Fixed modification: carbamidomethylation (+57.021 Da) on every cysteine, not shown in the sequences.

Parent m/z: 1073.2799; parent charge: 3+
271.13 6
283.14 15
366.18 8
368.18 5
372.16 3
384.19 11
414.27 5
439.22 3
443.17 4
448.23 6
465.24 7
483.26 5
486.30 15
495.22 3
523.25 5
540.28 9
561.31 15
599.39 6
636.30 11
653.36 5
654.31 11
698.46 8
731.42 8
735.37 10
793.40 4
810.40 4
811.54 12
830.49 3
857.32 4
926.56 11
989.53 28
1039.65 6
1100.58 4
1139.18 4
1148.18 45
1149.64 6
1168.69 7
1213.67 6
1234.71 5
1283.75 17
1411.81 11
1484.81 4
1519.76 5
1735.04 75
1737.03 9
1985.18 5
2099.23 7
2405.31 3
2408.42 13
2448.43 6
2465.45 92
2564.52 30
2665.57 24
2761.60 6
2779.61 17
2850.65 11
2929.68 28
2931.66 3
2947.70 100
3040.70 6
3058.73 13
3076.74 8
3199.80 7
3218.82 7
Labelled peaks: y4 486.30; y5 599.39; y6 698.46; y7 811.54; y8 926.56; y9 1039.65; y10 1168.69; y12 1411.81; y15 1735.04; y17 1985.18; y18 2099.23; y20^2 1148.18; y21 2408.42; y22 2465.45; y23 2564.52; y24 2665.57; y25 2779.61; y26 2850.65; y27 2947.70; y28 3076.74; b2 271.13; b3 368.18; b4 439.22; b6 654.31; b8 810.40; y20-18^2 1139.18; y22-17 2448.43; y25-18 2761.60; y27-18 2929.68; y28-18 3058.73; b6-18 636.30; b7-18 735.37; int PAN 283.14; int PANT 384.19; int PVNH 448.23; int PANTV 483.26; int PANTVG 540.28; int PVNHI 561.31
Proposed peptide: (ac)-VEPANTVGIPVNHIPLLKDELDIVIPTIR, confident, 99%
Chemical formula: C147H245N37O43; Precursor mass error: +1.8 ppm; Matched intensity: 80%; Bonds covered: 20 of 28; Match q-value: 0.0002; Protein match: UDP-arabinopyranose mutase 1 (RGP1, Q9SRT9); Protein positions: 2-30; Protein's organism: Arabidopsis thaliana; Stretches of unproven order: P10-V11, H13-I14, P15-L17, K18-D19, P26-R29

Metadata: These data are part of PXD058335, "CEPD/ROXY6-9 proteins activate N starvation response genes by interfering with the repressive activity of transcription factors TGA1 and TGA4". This one is from Arabidopsis thaliana. Conditions of this sample: strain: Col-0; material: root; treatment: biotin 150 µM, 1 h; extract: streptavidin pull-down of biotinylated proteins. Proteolytic enzyme: trypsin. Analysis was carried out on Q Exactive HF. Processing: isotope clusters collapsed and converted to charge 1; other peaks left as measured.